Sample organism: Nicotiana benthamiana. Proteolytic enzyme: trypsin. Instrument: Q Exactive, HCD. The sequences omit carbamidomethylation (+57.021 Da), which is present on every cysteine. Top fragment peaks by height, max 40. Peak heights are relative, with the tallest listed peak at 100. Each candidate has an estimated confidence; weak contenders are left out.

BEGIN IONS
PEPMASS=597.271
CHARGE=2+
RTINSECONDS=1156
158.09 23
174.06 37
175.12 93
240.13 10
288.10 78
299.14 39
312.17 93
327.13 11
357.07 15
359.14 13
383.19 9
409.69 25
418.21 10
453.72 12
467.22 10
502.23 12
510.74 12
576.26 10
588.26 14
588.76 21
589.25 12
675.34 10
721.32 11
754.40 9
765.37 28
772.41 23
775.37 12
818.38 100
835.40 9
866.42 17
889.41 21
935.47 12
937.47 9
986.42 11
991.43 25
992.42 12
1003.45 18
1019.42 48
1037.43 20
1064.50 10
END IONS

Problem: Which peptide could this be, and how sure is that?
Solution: (ac)-MNAPDRYER
How sure: 0.99

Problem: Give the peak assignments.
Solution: y1-NH3 at 158.09 | b1 at 174.06 | y1 at 175.12 | b2 at 288.10 | y4++ at 312.17 | b3 at 359.14 | y6-NH3++ at 409.69 | y6++ at 418.21 | y7++ at 453.72 | y3 at 467.22 | y8-NH3++ at 502.23 | y8++ at 510.74 | parent-H2O++ at 588.26 | parent-NH3++ at 588.76 | y5-NH3 at 721.32 | y6-NH3 at 818.38 | y6 at 835.40 | y7-NH3 at 889.41 | a8 at 991.43 | y8-NH3 at 1003.45 | b8 at 1019.42

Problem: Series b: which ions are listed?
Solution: b1, b2, b3 and b8.

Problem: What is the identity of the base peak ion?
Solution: The peak at m/z 818.38 belongs to y6-NH3, i.e. the last 6 residues (PDRYER), charge 1+ after loss of ammonia.

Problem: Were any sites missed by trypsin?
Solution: The sequence shows 1: after R6.